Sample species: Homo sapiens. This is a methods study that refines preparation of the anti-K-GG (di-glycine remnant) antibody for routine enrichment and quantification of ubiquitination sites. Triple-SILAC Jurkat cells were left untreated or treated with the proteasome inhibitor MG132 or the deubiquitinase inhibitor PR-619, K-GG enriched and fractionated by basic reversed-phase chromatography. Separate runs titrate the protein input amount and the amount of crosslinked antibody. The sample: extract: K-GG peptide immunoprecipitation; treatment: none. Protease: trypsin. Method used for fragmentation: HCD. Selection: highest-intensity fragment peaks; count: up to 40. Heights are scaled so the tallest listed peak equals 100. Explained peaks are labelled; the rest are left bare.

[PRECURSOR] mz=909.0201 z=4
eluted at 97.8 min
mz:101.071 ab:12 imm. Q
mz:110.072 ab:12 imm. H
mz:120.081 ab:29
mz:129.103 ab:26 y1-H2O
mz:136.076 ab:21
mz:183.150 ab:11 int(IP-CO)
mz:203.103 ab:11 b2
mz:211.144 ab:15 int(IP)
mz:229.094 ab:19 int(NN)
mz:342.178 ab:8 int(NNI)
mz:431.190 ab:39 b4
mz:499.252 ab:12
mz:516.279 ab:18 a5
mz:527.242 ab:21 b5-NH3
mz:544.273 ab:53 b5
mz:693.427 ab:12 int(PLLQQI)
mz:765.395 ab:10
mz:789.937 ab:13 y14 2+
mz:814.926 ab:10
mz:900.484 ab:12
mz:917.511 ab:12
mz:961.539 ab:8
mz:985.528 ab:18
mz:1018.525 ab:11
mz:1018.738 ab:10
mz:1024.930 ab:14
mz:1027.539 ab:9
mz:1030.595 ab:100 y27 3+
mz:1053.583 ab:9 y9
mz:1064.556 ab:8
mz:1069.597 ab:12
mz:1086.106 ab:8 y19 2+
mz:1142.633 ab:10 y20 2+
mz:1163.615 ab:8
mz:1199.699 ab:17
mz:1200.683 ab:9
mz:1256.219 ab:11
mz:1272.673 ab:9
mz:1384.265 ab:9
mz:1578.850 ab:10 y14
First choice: TTNNIPLLQQILLTLQHLPLTVDHLKQNNTAK
Chance of being right: 60%
Lower-ranked matches: none of these (40%)
Measured neutral mass: 3632.051 Da